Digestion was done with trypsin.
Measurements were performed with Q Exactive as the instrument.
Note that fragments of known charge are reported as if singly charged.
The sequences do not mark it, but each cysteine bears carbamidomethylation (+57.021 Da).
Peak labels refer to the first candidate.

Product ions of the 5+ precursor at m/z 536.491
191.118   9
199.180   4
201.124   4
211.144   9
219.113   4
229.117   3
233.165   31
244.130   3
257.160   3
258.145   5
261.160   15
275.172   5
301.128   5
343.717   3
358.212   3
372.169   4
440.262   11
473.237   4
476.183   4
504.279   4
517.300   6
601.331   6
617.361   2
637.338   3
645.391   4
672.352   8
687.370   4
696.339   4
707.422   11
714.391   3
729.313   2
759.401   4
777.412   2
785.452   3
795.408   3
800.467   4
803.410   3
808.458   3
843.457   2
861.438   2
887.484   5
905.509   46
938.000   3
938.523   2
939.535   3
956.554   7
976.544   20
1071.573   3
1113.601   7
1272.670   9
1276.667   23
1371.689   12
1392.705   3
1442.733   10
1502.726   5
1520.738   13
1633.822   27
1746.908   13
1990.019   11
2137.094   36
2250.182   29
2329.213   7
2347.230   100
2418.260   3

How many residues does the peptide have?
22 residues in total.

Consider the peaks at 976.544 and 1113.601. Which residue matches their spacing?
Gap: 137.057 | Match: histidine (H) | Residue mass: 137.059

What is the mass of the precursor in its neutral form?
It comes to 2677.419 Da, via (m/z − 1.00728) × 5.

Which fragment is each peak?
| m/z | ion |
|---|---|
| 275.172 | y2 |
| 517.300 | y4 |
| 645.391 | y5 |
| 808.458 | y6 |
| 905.509 | y7 |
| 976.544 | y8 |
| 1113.601 | y9 |
| 1276.667 | y10 |
| 1520.738 | y12 |
| 1633.822 | y13 |
| 1746.908 | y14 |
| 938.000 | y15++ |
| 1990.019 | y16 |
| 2137.094 | y17 |
| 2250.182 | y18 |
| 2347.230 | y19 |
| 2418.260 | y20 |
| 261.160 | b2 |
| 257.160 | y2-H2O |
| 258.145 | y2-NH3 |
| 1502.726 | y12-H2O |
| 2329.213 | y19-H2O |
| 233.165 | a2 |
| 191.118 | int. FA-CO |
| 211.144 | int. PL |
| 219.113 | int. FA |
| 244.130 | int. DK |
| 301.128 | int. YH |
| 358.212 | int. PLF |
| 372.169 | int. YHA |
| 473.237 | int. PLFD |
| 504.279 | int. LFDK |
| 601.331 | int. PLFDK |
| 759.401 | int. PYKLEQ |

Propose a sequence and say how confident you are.
#1 LFAPLFDKIIEDYHAPYKLEQK (confident, 99%)

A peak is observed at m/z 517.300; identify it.
The peak at m/z 517.300 comes from y4, that is, the last 4 residues (LEQK), charge 1+.

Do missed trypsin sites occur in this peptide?
Count: 2. Location: after K8 and K18.